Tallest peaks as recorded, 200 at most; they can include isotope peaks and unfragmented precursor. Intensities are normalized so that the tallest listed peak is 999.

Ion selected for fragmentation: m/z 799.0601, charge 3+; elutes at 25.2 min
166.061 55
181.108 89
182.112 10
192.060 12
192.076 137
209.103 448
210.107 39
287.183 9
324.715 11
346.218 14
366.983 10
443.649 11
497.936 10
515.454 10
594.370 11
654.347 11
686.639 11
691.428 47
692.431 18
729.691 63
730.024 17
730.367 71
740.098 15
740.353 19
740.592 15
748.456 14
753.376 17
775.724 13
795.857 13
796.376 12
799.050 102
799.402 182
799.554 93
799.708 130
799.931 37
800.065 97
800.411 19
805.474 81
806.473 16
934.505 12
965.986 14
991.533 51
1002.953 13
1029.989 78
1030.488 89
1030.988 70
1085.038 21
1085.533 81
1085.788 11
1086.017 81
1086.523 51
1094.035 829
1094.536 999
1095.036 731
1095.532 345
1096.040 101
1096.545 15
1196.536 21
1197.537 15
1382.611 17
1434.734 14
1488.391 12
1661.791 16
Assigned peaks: 1094.536 [y20++ iso1]; 1094.035 [y20++]; 1095.036 [y20++ iso2]; 209.103 [b2]; 1095.532 [y20++ iso3]; 181.108 [a2]; 805.474 [y8]; 1085.533 [y20-NH3++]; 729.691 [y20+++]; 991.533 [y10]; 691.428 [y6]; 210.107 [b2 iso1]; 1085.038 [y20-H2O++]; 692.431 [y6 iso1]; 730.024 [y20+++ iso1]; 753.376 [internal PC[Carbamidomethyl]LRPE]; 806.473 [y8 iso1]; 748.456 [y7]; 346.218 [y6++]; 795.857 [b14++]; 934.505 [y9]; 594.370 [y5]; 182.112 [a2 iso1]
Sequences that fit:
1. AHPC[Carbamidomethyl]LRPEGEQEGEGGPPPRPK, probable, 90%
Mods: carbamidomethylation on C4; Precursor error: +3.6 ppm; Share of listed intensity explained: 70%; Source protein: Zinc finger protein 579 (ZNF579, Q8NAF0); Location: 247-268; Measured neutral mass: 2394.158 Da; Residues the ladder does not order: A1-H2, P3-E12, P18-K22

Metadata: Sample organism: Homo sapiens. The sample: strain: U2OS; treatment: hydroxyurea; time: 24 h; extract: His10-SUMO-2 conjugate purification (denaturing). The digesting enzyme was trypsin. Fragmentation by HCD.